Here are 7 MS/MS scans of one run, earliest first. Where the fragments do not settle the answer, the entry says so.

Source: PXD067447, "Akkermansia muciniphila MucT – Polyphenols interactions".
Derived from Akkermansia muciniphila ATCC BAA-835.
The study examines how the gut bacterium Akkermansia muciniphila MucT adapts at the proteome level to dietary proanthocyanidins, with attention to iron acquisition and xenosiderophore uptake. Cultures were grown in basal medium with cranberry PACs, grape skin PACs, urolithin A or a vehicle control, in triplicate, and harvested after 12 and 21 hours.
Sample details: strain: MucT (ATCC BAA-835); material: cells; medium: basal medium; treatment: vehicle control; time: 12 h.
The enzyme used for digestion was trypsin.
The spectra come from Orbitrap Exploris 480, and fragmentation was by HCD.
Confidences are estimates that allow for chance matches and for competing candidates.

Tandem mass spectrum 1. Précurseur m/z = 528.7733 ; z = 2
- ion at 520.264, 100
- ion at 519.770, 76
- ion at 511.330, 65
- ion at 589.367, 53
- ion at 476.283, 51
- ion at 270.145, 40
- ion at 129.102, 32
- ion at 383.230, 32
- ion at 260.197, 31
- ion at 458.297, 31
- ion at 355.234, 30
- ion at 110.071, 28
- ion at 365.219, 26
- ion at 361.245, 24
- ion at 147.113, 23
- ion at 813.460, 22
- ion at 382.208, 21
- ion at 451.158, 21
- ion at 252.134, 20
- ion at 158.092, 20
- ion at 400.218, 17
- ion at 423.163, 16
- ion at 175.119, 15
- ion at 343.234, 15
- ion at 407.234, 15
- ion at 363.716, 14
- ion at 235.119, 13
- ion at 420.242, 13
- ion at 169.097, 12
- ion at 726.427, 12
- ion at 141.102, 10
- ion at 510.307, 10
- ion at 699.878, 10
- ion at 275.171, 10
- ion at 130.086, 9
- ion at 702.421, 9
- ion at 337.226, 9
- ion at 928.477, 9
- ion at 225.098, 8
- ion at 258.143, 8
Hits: {"QDSHLSLTR": 0.99}
Error: -3.7 ppm; Cleavage: one end was not made by the enzyme; Order not shown by the fragments: S6-T8
Peak assignments:
- ion at 520.264, 100 (precursor-NH3++)
- ion at 519.770, 76 (precursor-H2O++)
- ion at 511.330, 65 (unknown)
- ion at 589.367, 53 (y5)
- ion at 476.283, 51 (y4)
- ion at 270.145, 40 (unknown)
- ion at 129.102, 32 (unknown)
- ion at 383.230, 32 (unknown)
- ion at 260.197, 31 (unknown)
- ion at 458.297, 31 (unknown)
- ion at 355.234, 30 (unknown)
- ion at 110.071, 28 (H immonium)
- ion at 365.219, 26 (unknown)
- ion at 361.245, 24 (unknown)
- ion at 147.113, 23 (unknown)
- ion at 813.460, 22 (y7)
- ion at 382.208, 21 (unknown)
- ion at 451.158, 21 (b4-NH3)
- ion at 252.134, 20 (unknown)
- ion at 158.092, 20 (y1-NH3)
- ion at 400.218, 17 (unknown)
- ion at 423.163, 16 (unknown)
- ion at 175.119, 15 (y1)
- ion at 343.234, 15 (unknown)
- ion at 407.234, 15 (y7++)
- ion at 363.716, 14 (y6++)
- ion at 235.119, 13 (unknown)
- ion at 420.242, 13 (unknown)
- ion at 169.097, 12 (unknown)
- ion at 726.427, 12 (y6)
- ion at 141.102, 10 (unknown)
- ion at 510.307, 10 (unknown)
- ion at 699.878, 10 (unknown)
- ion at 275.171, 10 (unknown)
- ion at 130.086, 9 (unknown)
- ion at 702.421, 9 (unknown)
- ion at 337.226, 9 (unknown)
- ion at 928.477, 9 (y8)
- ion at 225.098, 8 (int. SH)
- ion at 258.143, 8 (unknown)

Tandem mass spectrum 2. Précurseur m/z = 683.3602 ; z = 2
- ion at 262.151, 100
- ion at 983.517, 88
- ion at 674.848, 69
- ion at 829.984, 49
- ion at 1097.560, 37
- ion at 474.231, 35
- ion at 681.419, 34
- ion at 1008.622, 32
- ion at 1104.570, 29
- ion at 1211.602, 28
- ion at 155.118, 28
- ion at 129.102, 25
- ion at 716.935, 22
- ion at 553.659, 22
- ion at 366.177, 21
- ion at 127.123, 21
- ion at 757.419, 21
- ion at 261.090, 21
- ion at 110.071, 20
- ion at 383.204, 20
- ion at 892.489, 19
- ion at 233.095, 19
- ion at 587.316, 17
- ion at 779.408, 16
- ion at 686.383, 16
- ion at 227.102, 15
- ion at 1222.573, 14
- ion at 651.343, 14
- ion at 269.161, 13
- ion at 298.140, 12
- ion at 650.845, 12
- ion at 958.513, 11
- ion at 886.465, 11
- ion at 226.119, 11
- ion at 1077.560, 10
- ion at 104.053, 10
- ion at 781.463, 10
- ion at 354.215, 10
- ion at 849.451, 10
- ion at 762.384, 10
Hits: {"(+26.02)-KNNPEAVIPDSR": 0.90}
Error: +0.7 ppm; Order not shown by the fragments: P9-D10, S11-R12
Peak assignments:
- ion at 262.151, 100 (y2)
- ion at 983.517, 88 (y9)
- ion at 674.848, 69 (precursor-NH3++)
- ion at 829.984, 49 (unknown)
- ion at 1097.560, 37 (y10)
- ion at 474.231, 35 (y4)
- ion at 681.419, 34 (unknown)
- ion at 1008.622, 32 (unknown)
- ion at 1104.570, 29 (b10)
- ion at 1211.602, 28 (y11)
- ion at 155.118, 28 (b1)
- ion at 129.102, 25 (unknown)
- ion at 716.935, 22 (unknown)
- ion at 553.659, 22 (unknown)
- ion at 366.177, 21 (b3-NH3)
- ion at 127.123, 21 (a1)
- ion at 757.419, 21 (y7)
- ion at 261.090, 21 (unknown)
- ion at 110.071, 20 (unknown)
- ion at 383.204, 20 (b3)
- ion at 892.489, 19 (b8)
- ion at 233.095, 19 (unknown)
- ion at 587.316, 17 (y5)
- ion at 779.408, 16 (b7)
- ion at 686.383, 16 (y6)
- ion at 227.102, 15 (int. PE)
- ion at 1222.573, 14 (unknown)
- ion at 651.343, 14 (unknown)
- ion at 269.161, 13 (b2)
- ion at 298.140, 12 (int. PEA)
- ion at 650.845, 12 (unknown)
- ion at 958.513, 11 (unknown)
- ion at 886.465, 11 (y8)
- ion at 226.119, 11 (unknown)
- ion at 1077.560, 10 (unknown)
- ion at 104.053, 10 (unknown)
- ion at 781.463, 10 (unknown)
- ion at 354.215, 10 (unknown)
- ion at 849.451, 10 (unknown)
- ion at 762.384, 10 (b7-NH3)

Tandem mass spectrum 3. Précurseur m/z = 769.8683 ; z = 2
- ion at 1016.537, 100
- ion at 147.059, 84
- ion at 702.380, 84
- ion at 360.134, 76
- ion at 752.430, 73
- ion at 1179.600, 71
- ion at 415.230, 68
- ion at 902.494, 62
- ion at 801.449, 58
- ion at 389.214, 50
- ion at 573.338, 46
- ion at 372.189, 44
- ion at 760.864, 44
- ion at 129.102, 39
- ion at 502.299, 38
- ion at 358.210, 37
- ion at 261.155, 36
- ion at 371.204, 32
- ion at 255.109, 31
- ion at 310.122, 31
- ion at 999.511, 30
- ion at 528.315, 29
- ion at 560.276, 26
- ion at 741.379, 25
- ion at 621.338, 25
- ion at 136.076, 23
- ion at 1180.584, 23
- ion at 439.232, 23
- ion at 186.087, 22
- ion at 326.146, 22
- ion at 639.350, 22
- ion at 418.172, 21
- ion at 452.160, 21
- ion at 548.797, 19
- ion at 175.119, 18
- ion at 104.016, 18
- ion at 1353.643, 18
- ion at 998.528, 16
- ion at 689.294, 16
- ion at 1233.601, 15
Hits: {"ANC(+71.04)YNTVEAIQNK": 0.90}
Error: +1.7 ppm; Order not shown by the fragments: A1-N2, N12-K13
Peak assignments:
- ion at 1016.537, 100 (y9)
- ion at 147.059, 84 (unknown)
- ion at 702.380, 84 (y6)
- ion at 360.134, 76 (b3)
- ion at 752.430, 73 (unknown)
- ion at 1179.600, 71 (y10)
- ion at 415.230, 68 (unknown)
- ion at 902.494, 62 (y8)
- ion at 801.449, 58 (y7)
- ion at 389.214, 50 (y3)
- ion at 573.338, 46 (y5)
- ion at 372.189, 44 (y3-NH3)
- ion at 760.864, 44 (precursor-H2O++)
- ion at 129.102, 39 (y1-H2O)
- ion at 502.299, 38 (y4)
- ion at 358.210, 37 (unknown)
- ion at 261.155, 36 (y2)
- ion at 371.204, 32 (y3-H2O)
- ion at 255.109, 31 (unknown)
- ion at 310.122, 31 (unknown)
- ion at 999.511, 30 (y9-NH3)
- ion at 528.315, 29 (unknown)
- ion at 560.276, 26 (unknown)
- ion at 741.379, 25 (unknown)
- ion at 621.338, 25 (unknown)
- ion at 136.076, 23 (Y immonium)
- ion at 1180.584, 23 (unknown)
- ion at 439.232, 23 (unknown)
- ion at 186.087, 22 (b2)
- ion at 326.146, 22 (unknown)
- ion at 639.350, 22 (unknown)
- ion at 418.172, 21 (unknown)
- ion at 452.160, 21 (int. NC(+71.04)Y)
- ion at 548.797, 19 (unknown)
- ion at 175.119, 18 (unknown)
- ion at 104.016, 18 (unknown)
- ion at 1353.643, 18 (y11)
- ion at 998.528, 16 (y9-H2O)
- ion at 689.294, 16 (unknown)
- ion at 1233.601, 15 (unknown)

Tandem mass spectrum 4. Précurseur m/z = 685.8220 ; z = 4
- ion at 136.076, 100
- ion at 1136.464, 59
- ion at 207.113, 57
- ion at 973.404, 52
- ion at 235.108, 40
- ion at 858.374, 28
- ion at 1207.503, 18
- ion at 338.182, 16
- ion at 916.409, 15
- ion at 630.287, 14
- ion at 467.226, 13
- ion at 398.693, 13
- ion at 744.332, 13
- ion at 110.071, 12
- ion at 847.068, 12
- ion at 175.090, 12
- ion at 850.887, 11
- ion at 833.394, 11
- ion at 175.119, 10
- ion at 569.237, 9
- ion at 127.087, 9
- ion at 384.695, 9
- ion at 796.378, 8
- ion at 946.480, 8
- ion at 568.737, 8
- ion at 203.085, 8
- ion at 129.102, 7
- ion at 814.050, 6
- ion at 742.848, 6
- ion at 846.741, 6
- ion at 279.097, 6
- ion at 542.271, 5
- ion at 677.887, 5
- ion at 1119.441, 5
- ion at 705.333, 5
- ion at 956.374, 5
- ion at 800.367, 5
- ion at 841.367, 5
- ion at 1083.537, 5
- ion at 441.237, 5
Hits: {"AMVKDNHLMTDGNTEHLQEC(+71.04)INR": 0.70, "another sequence or form": 0.30}
Peak assignments:
- ion at 136.076, 100 (unknown)
- ion at 1136.464, 59 (unknown)
- ion at 207.113, 57 (b4-NH3++)
- ion at 973.404, 52 (unknown)
- ion at 235.108, 40 (unknown)
- ion at 858.374, 28 (unknown)
- ion at 1207.503, 18 (unknown)
- ion at 338.182, 16 (unknown)
- ion at 916.409, 15 (y15++)
- ion at 630.287, 14 (unknown)
- ion at 467.226, 13 (unknown)
- ion at 398.693, 13 (b7++)
- ion at 744.332, 13 (unknown)
- ion at 110.071, 12 (H immonium)
- ion at 847.068, 12 (y21+++ iso1)
- ion at 175.090, 12 (a2)
- ion at 850.887, 11 (y14++)
- ion at 833.394, 11 (y6)
- ion at 175.119, 10 (y1)
- ion at 569.237, 9 (unknown)
- ion at 127.087, 9 (unknown)
- ion at 384.695, 9 (unknown)
- ion at 796.378, 8 (b7)
- ion at 946.480, 8 (y7)
- ion at 568.737, 8 (unknown)
- ion at 203.085, 8 (b2)
- ion at 129.102, 7 (unknown)
- ion at 814.050, 6 (unknown)
- ion at 742.848, 6 (y12++)
- ion at 846.741, 6 (y21+++)
- ion at 279.097, 6 (unknown)
- ion at 542.271, 5 (y8++)
- ion at 677.887, 5 (unknown)
- ion at 1119.441, 5 (unknown)
- ion at 705.333, 5 (y5)
- ion at 956.374, 5 (unknown)
- ion at 800.367, 5 (y13++)
- ion at 841.367, 5 (unknown)
- ion at 1083.537, 5 (y8)
- ion at 441.237, 5 (unknown)

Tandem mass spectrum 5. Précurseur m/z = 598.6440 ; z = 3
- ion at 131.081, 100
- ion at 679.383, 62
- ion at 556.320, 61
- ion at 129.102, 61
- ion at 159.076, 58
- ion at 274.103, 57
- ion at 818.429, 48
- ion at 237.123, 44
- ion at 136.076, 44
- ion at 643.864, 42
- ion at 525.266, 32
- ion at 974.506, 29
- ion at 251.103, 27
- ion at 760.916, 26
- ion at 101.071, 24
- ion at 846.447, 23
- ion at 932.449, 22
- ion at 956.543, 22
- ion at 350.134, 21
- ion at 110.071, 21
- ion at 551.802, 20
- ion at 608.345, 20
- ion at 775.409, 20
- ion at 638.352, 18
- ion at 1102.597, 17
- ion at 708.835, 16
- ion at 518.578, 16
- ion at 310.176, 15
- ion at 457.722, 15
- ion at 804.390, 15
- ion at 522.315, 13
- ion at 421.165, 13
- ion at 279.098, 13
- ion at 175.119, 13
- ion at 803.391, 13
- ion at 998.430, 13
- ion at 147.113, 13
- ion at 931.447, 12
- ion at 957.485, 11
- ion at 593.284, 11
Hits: {"SADYAALKQAHISQYK": 0.99}
Error: -0.3 ppm; Cleavage: one end was not made by the enzyme; Order not shown by the fragments: S1-A2, S13-Q14
Peak assignments:
- ion at 131.081, 100 (a2)
- ion at 679.383, 62 (y12++)
- ion at 556.320, 61 (unknown)
- ion at 129.102, 61 (y1-H2O)
- ion at 159.076, 58 (b2)
- ion at 274.103, 57 (b3)
- ion at 818.429, 48 (y14++)
- ion at 237.123, 44 (unknown)
- ion at 136.076, 44 (Y immonium)
- ion at 643.864, 42 (y11++)
- ion at 525.266, 32 (y4)
- ion at 974.506, 29 (y8)
- ion at 251.103, 27 (int. DY-CO)
- ion at 760.916, 26 (y13++)
- ion at 101.071, 24 (Q immonium)
- ion at 846.447, 23 (y7)
- ion at 932.449, 22 (unknown)
- ion at 956.543, 22 (unknown)
- ion at 350.134, 21 (int. ADY)
- ion at 110.071, 21 (H immonium)
- ion at 551.802, 20 (y9++)
- ion at 608.345, 20 (y10++)
- ion at 775.409, 20 (y6)
- ion at 638.352, 18 (y5)
- ion at 1102.597, 17 (y9)
- ion at 708.835, 16 (unknown)
- ion at 518.578, 16 (unknown)
- ion at 310.176, 15 (y2)
- ion at 457.722, 15 (unknown)
- ion at 804.390, 15 (unknown)
- ion at 522.315, 13 (unknown)
- ion at 421.165, 13 (unknown)
- ion at 279.098, 13 (int. DY)
- ion at 175.119, 13 (unknown)
- ion at 803.391, 13 (b8-NH3)
- ion at 998.430, 13 (unknown)
- ion at 147.113, 13 (y1)
- ion at 931.447, 12 (b9-NH3)
- ion at 957.485, 11 (y8-NH3)
- ion at 593.284, 11 (unknown)

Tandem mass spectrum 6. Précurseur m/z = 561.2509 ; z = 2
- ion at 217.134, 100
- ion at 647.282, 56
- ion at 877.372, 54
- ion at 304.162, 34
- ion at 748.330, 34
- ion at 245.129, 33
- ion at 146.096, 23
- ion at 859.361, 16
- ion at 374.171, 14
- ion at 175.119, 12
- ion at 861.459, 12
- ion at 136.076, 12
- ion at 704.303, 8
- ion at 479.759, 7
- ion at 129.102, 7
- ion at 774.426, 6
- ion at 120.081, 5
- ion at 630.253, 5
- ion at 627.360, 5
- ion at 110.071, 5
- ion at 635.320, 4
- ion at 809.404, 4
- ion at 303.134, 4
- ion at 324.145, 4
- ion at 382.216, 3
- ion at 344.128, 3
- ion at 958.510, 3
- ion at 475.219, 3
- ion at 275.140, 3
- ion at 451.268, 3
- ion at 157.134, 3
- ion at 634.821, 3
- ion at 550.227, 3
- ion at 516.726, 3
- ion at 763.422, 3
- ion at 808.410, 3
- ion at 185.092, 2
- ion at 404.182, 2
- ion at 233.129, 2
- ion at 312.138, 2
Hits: {"(+26.02)-AFETPMDER": 0.85, "another sequence or form": 0.15}
Error: +1.2 ppm; Order not shown by the fragments: A1-F2, M6-D7
Peak assignments:
- ion at 217.134, 100 (a2)
- ion at 647.282, 56 (y5)
- ion at 877.372, 54 (y7)
- ion at 304.162, 34 (y2)
- ion at 748.330, 34 (y6)
- ion at 245.129, 33 (b2)
- ion at 146.096, 23 (unknown)
- ion at 859.361, 16 (y7-H2O)
- ion at 374.171, 14 (b3)
- ion at 175.119, 12 (y1)
- ion at 861.459, 12 (unknown)
- ion at 136.076, 12 (unknown)
- ion at 704.303, 8 (unknown)
- ion at 479.759, 7 (unknown)
- ion at 129.102, 7 (unknown)
- ion at 774.426, 6 (unknown)
- ion at 120.081, 5 (F immonium)
- ion at 630.253, 5 (y5-NH3)
- ion at 627.360, 5 (unknown)
- ion at 110.071, 5 (unknown)
- ion at 635.320, 4 (unknown)
- ion at 809.404, 4 (unknown)
- ion at 303.134, 4 (unknown)
- ion at 324.145, 4 (y5++)
- ion at 382.216, 3 (unknown)
- ion at 344.128, 3 (int. PMD)
- ion at 958.510, 3 (unknown)
- ion at 475.219, 3 (b4)
- ion at 275.140, 3 (unknown)
- ion at 451.268, 3 (unknown)
- ion at 157.134, 3 (unknown)
- ion at 634.821, 3 (unknown)
- ion at 550.227, 3 (y4)
- ion at 516.726, 3 (unknown)
- ion at 763.422, 3 (unknown)
- ion at 808.410, 3 (unknown)
- ion at 185.092, 2 (unknown)
- ion at 404.182, 2 (unknown)
- ion at 233.129, 2 (unknown)
- ion at 312.138, 2 (unknown)

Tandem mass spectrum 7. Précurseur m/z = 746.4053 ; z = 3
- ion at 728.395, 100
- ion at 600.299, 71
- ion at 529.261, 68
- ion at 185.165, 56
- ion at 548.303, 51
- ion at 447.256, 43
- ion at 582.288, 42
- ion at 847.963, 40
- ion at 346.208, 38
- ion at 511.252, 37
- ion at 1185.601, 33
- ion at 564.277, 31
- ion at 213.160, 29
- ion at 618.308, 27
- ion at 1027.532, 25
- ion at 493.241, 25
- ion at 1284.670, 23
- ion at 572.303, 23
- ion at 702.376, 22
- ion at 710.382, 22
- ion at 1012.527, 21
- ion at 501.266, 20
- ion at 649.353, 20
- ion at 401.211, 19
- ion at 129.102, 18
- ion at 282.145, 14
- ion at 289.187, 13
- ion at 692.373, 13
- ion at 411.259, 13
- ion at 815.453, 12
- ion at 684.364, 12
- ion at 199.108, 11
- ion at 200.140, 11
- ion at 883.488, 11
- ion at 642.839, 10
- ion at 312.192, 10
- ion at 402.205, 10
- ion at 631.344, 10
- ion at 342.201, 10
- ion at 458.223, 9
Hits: {"LVEEAPTLVVGTPDHVKEFR via the M+1 peak": 0.90}
Order not shown by the fragments: L1-V2, P6-L8, G11-T12, P13-D14, H15-R20
Peak assignments:
- ion at 728.395, 100 (unknown)
- ion at 600.299, 71 (unknown)
- ion at 529.261, 68 (unknown)
- ion at 185.165, 56 (a2)
- ion at 548.303, 51 (unknown)
- ion at 447.256, 43 (unknown)
- ion at 582.288, 42 (unknown)
- ion at 847.963, 40 (y15++)
- ion at 346.208, 38 (unknown)
- ion at 511.252, 37 (unknown)
- ion at 1185.601, 33 (y10)
- ion at 564.277, 31 (unknown)
- ion at 213.160, 29 (b2)
- ion at 618.308, 27 (unknown)
- ion at 1027.532, 25 (y8)
- ion at 493.241, 25 (unknown)
- ion at 1284.670, 23 (y11)
- ion at 572.303, 23 (unknown)
- ion at 702.376, 22 (unknown)
- ion at 710.382, 22 (unknown)
- ion at 1012.527, 21 (y18++)
- ion at 501.266, 20 (unknown)
- ion at 649.353, 20 (unknown)
- ion at 401.211, 19 (unknown)
- ion at 129.102, 18 (unknown)
- ion at 282.145, 14 (unknown)
- ion at 289.187, 13 (unknown)
- ion at 692.373, 13 (y12++)
- ion at 411.259, 13 (int. PTLV)
- ion at 815.453, 12 (y6)
- ion at 684.364, 12 (unknown)
- ion at 199.108, 11 (unknown)
- ion at 200.140, 11 (unknown)
- ion at 883.488, 11 (y16++)
- ion at 642.839, 10 (y11++)
- ion at 312.192, 10 (int. PTL)
- ion at 402.205, 10 (unknown)
- ion at 631.344, 10 (unknown)
- ion at 342.201, 10 (b3)
- ion at 458.223, 9 (unknown)